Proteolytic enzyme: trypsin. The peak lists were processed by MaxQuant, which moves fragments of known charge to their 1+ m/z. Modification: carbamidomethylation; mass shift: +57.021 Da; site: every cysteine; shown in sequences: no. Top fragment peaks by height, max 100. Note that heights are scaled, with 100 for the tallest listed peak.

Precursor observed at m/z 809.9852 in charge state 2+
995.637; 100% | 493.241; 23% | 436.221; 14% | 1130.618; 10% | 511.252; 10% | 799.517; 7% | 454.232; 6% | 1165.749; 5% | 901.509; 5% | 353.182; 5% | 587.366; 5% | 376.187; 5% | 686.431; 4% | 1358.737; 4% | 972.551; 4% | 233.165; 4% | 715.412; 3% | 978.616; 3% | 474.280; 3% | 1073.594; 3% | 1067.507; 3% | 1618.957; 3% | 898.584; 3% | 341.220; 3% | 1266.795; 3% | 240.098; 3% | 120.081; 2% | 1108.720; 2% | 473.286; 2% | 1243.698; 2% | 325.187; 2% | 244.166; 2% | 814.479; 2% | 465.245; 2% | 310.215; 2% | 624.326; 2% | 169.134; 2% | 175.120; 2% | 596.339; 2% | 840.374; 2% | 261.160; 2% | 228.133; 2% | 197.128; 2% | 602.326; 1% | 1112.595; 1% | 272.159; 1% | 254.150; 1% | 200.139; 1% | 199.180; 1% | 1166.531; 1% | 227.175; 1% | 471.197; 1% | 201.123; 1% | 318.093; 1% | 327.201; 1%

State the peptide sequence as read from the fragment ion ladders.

Precursor m/z 809.9852 at 2+ works out to 1617.956 Da neutral mass.

y-ion series, C-terminus onward, starting at 19.018 (water plus a proton):
y1 175.120: +156.102 = R
y? 474.280: +299.160 = tentatively L/I + W, order unknown
y? 587.366: +113.086 = L/I
y? 686.431: +99.065 = V
y? 799.517: +113.086 = L/I
y? 898.584: +99.067 = V
y? 995.637: +97.053 = P
y? 1108.720: +113.083 = L/I
y? 1165.749: +57.029 = G
y? 1266.795: +101.046 = T
Remaining mass between the last y ion and MH+: 352.17 = a gap, not read here

b ions: N-terminus first, starting mass one proton (1.007):
b? 240.098: +239.091 = a gap, not read here
b? 353.182: +113.084 = L/I
b? 454.232: +101.050 = T
b? 511.252: +57.020 = G

Together the steps give (239.091 Da)LTGLPVLVL(299.160 Da)R, with each open stretch written as its mass. I and L are not distinguished.

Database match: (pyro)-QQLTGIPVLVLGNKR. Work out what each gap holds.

239.091: (pyro)-QQ, 239.091 by calculation
299.160: GNK, 299.159 by calculation
Whole peptide: calculated 1617.957 Da, measured 1617.956.

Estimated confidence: 99%
Interpreted peaks: 169.134: internal-PV-CO, 175.120: y1, 197.128: internal-PV, 240.098: b2, 254.150: internal-LTG-H2O, 272.159: internal-LTG, 310.215: internal-IPV, 325.187: a3, 353.182: b3, 436.221: b4-H2O, 454.232: b4, 474.280: y4, 493.241: b5-H2O, 511.252: b5, 587.366: y5, 686.431: y6, 799.517: y7, 898.584: y8, 978.616: y9-NH3, 995.637: y9, 1108.720: y10, 1165.749: y11, 1266.795: y12